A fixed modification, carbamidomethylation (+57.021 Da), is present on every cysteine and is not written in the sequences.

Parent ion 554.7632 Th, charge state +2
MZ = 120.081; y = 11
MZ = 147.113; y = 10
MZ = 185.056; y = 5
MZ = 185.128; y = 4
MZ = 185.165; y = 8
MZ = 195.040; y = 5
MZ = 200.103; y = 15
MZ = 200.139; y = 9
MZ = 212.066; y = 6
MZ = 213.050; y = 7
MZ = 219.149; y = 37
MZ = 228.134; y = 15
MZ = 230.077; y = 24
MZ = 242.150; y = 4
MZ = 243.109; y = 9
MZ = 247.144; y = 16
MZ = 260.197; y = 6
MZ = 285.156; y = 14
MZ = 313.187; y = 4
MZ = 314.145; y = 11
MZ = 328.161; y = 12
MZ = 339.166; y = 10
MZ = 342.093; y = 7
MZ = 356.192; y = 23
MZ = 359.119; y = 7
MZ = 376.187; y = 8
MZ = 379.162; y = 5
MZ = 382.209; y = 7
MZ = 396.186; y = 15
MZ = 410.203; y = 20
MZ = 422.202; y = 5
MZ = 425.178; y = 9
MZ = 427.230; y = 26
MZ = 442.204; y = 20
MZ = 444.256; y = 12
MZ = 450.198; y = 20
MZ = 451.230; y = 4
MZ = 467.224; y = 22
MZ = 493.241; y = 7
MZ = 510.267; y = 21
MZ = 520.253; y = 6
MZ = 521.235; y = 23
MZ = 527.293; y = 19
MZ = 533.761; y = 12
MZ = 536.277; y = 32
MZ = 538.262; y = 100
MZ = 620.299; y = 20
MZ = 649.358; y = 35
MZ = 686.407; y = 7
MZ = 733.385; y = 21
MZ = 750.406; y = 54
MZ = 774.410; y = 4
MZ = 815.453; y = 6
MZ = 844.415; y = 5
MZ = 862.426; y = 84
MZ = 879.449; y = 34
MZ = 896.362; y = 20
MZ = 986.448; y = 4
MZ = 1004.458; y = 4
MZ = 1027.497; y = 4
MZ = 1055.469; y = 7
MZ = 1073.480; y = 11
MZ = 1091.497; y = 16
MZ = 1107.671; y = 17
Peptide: DNETLM[+15.9949]ELK
P(correct): 99%
Modifications: oxidation on M6; Elemental formula: C45H77N11O19S; Calculated monoisotopic mass: 1107.5118 Da; Precursor mass error: +0.1 ppm; Intensity explained: 33%; Bonds covered: 6 of 8; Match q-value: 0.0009; Protein: Tropomodulin-3 (Tmod3, Q9JHJ0); Residues: 281-289; Species: Mus musculus; Order taken from the database: D1-N2, M6-E7
Fragment assignments:
MZ = 120.081; y = 11; label = ?
MZ = 147.113; y = 10; label = y(1)
MZ = 185.056; y = 5; label = ?
MZ = 185.128; y = 4; label = ?
MZ = 185.165; y = 8; label = ?
MZ = 195.040; y = 5; label = ?
MZ = 200.103; y = 15; label = ?
MZ = 200.139; y = 9; label = ?
MZ = 212.066; y = 6; label = b(2)-H2O
MZ = 213.050; y = 7; label = b(2)-NH3
MZ = 219.149; y = 37; label = ?
MZ = 228.134; y = 15; label = ?
MZ = 230.077; y = 24; label = b(2)
MZ = 242.150; y = 4; label = ?
MZ = 243.109; y = 9; label = ?
MZ = 247.144; y = 16; label = ?
MZ = 260.197; y = 6; label = y(2)
MZ = 285.156; y = 14; label = ?
MZ = 313.187; y = 4; label = ?
MZ = 314.145; y = 11; label = ?
MZ = 328.161; y = 12; label = ?
MZ = 339.166; y = 10; label = ?
MZ = 342.093; y = 7; label = b(3)-NH3
MZ = 356.192; y = 23; label = ?
MZ = 359.119; y = 7; label = b(3)
MZ = 376.187; y = 8; label = ?
MZ = 379.162; y = 5; label = ?
MZ = 382.209; y = 7; label = ?
MZ = 396.186; y = 15; label = ?
MZ = 410.203; y = 20; label = ?
MZ = 422.202; y = 5; label = ?
MZ = 425.178; y = 9; label = ?
MZ = 427.230; y = 26; label = ?
MZ = 442.204; y = 20; label = ?
MZ = 444.256; y = 12; label = ?
MZ = 450.198; y = 20; label = ?
MZ = 451.230; y = 4; label = ?
MZ = 467.224; y = 22; label = ?
MZ = 493.241; y = 7; label = ?
MZ = 510.267; y = 21; label = ?
MZ = 520.253; y = 6; label = ?
MZ = 521.235; y = 23; label = ?
MZ = 527.293; y = 19; label = ?
MZ = 533.761; y = 12; label = ?
MZ = 536.277; y = 32; label = y(4)
MZ = 538.262; y = 100; label = ?
MZ = 620.299; y = 20; label = ?
MZ = 649.358; y = 35; label = y(5)
MZ = 686.407; y = 7; label = y(6)-CH4SO
MZ = 733.385; y = 21; label = y(6)-NH3
MZ = 750.406; y = 54; label = y(6)
MZ = 774.410; y = 4; label = ?
MZ = 815.453; y = 6; label = y(7)-CH4SO
MZ = 844.415; y = 5; label = ?
MZ = 862.426; y = 84; label = y(7)-NH3
MZ = 879.449; y = 34; label = y(7)
MZ = 896.362; y = 20; label = ?
MZ = 986.448; y = 4; label = ?
MZ = 1004.458; y = 4; label = ?
MZ = 1027.497; y = 4; label = ?
MZ = 1055.469; y = 7; label = ?
MZ = 1073.480; y = 11; label = ?
MZ = 1091.497; y = 16; label = ?
MZ = 1107.671; y = 17; label = ?

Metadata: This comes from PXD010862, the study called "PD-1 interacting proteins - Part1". Sample source (organism): Mus musculus. Sample details: material: CD4+ effector T cells; extract: Strep-Tactin affinity purification of PD-1 complexes. Proteins were digested with trypsin. Spectra from Orbitrap Fusion Lumos. Multiply charged fragments may be listed at their singly charged m/z, since the data were charge-deconvoluted.